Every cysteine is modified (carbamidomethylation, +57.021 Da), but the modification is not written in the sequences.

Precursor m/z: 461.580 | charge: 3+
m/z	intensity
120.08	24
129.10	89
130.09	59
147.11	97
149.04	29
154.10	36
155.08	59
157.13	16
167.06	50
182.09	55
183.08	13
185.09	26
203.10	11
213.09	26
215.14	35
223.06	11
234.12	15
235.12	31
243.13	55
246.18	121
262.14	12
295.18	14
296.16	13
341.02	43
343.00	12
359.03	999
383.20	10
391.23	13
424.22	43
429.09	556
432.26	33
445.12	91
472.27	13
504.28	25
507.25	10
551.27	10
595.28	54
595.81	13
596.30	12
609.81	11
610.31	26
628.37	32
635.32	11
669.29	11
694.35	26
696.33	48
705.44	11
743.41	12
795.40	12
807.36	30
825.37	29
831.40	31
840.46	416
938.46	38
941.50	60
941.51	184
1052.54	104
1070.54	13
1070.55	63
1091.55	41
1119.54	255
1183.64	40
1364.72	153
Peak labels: y1-H2O at 129.10 | y1-NH3 at 130.09 | y1 at 147.11 | b2-H2O at 182.09 | b2-NH3 at 183.08 | y2 at 246.18 | b3-H2O at 295.18 | b3-NH3 at 296.16 | internal RPE at 383.20 | b4-H2O at 424.22 | y4 at 472.27 | internal PDRPE at 595.28 | b11-H2O++ at 609.81 | b11-NH3++ at 610.31 | y5 at 628.37 | internal PDRPEV at 694.35 | y6 at 743.41 | y7 at 840.46 | y8 at 941.51 | y9-H2O at 1052.54 | y9 at 1070.55 | b10-H2O at 1119.54 | y10 at 1183.64
Top candidate: QALETPDRPEVK, confident, 99%
Calculated mass: 1381.7201 Da
Cleavages seen: 9 of 11
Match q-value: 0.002
Protein match: Tropomodulin-1 isoform X1 (LOC113500422, A0A7E5W8N8)
Position in protein: 122-133
Order not fixed by the main ion series: Q1-A2, P9-E10

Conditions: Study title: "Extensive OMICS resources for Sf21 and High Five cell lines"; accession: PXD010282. Organisms in this study: Spodoptera frugiperda and Trichoplusia ni. Experimental condition: strain: High Five; material: cells; extract: tryptic peptides, high pH reversed-phase prefractionated; method: MaxQuant Andromeda peak list, HCD FTMS. Protease used: trypsin. Fragment m/z values are singly charged equivalents where a charge could be assigned, and as recorded otherwise.